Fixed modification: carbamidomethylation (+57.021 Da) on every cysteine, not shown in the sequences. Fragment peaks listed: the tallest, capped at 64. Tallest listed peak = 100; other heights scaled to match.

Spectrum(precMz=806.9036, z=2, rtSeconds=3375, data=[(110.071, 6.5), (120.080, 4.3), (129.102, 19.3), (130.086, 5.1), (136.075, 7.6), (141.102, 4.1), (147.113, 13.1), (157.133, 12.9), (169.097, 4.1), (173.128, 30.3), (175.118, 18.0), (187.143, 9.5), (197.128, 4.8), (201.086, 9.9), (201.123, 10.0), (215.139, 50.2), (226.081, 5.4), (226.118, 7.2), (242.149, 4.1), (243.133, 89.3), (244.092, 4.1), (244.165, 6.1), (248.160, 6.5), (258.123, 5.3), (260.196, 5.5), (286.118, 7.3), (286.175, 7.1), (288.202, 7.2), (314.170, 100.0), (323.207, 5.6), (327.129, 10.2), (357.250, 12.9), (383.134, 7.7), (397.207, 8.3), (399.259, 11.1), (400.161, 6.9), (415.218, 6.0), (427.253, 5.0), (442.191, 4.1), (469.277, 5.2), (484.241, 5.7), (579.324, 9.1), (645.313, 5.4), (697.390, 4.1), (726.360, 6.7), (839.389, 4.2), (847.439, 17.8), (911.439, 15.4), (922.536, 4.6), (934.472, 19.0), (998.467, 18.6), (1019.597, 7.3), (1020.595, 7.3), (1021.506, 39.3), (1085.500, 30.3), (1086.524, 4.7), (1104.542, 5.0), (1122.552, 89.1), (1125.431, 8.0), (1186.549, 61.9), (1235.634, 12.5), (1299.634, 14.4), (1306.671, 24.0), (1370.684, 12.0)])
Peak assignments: b3 = 314.170 | b2 = 243.133 | y11-CH4SO = 1122.552 | y11 = 1186.549 | a2 = 215.139 | y10-CH4SO = 1021.506 | y10 = 1085.500 | y13-CH4SO = 1306.671 | y9-CH4SO = 934.472 | y9 = 998.467 | y1 = 175.118 | y8-CH4SO = 847.439 | y8 = 911.439 | y12 = 1299.634 | y12-CH4SO = 1235.634 | a4 = 399.259 | int EA = 201.086 | y5 = 579.324 | y2 = 288.202 | a3 = 286.175 | y6 = 726.360 | int EAIT = 415.218 | b4 = 427.253 | Imm-F = 120.080
Peptide: IEAITSSGQM(+15.99)GSFIR (0.99)
Molecular formula: C68H113N19O24S
Error: -0.0 ppm
Cleavages seen: 10 of 14
From protein: mRNA export factor GLE1 (GLE1, Q53GS7)

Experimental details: organism=Homo sapiens. Proteins were subjected to digestion with trypsin. Fragmentation type: HCD.